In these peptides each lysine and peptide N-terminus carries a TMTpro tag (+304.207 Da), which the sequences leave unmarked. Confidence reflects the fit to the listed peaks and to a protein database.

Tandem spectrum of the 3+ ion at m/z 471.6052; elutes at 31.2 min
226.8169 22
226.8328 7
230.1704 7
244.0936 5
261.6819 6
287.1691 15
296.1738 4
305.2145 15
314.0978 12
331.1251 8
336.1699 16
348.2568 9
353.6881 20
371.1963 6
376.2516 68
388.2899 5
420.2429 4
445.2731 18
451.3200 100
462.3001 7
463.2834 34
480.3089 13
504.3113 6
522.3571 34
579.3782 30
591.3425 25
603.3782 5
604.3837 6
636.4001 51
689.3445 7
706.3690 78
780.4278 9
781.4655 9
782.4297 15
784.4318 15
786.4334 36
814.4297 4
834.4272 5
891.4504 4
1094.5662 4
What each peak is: 244.0936 is int(QD), 261.6819 is y(2)²⁺, 305.2145 is cleaved tag, 331.1251 is int(SQD), 348.2568 is a(1), 376.2516 is b(1), 445.2731 is b(2)-H2O, 451.3200 is y(1), 463.2834 is b(2), 522.3571 is y(2), 579.3782 is y(3), 591.3425 is b(3), 636.4001 is y(4), 689.3445 is b(4)-NH3, 706.3690 is b(4), 834.4272 is b(6), 891.4504 is b(7)
First choice: ASQDAGGAK - 99%
Formula: C47[13C]14H103N13[15N]4O20; Error: +1.5 ppm; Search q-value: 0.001; From protein: VWFA domain-containing protein (Bd0625, Q6MQ58); Location: 289-297; Organism: Bdellovibrio bacteriovorus

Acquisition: In terms of species, the sample is from Bdellovibrio bacteriovorus HD100. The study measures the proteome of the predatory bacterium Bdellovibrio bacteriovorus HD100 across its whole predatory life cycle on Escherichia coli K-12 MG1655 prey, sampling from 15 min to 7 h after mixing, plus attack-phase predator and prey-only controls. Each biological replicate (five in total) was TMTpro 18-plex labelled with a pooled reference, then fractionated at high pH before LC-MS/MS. Recorded for this sample: strain: HD100 and K-12 MG1655; material: cell pellet; genotype: wild type; medium: Ca/HEPES buffer. Digestion enzyme: trypsin. What were the spectra measured on? Orbitrap Fusion Lumos.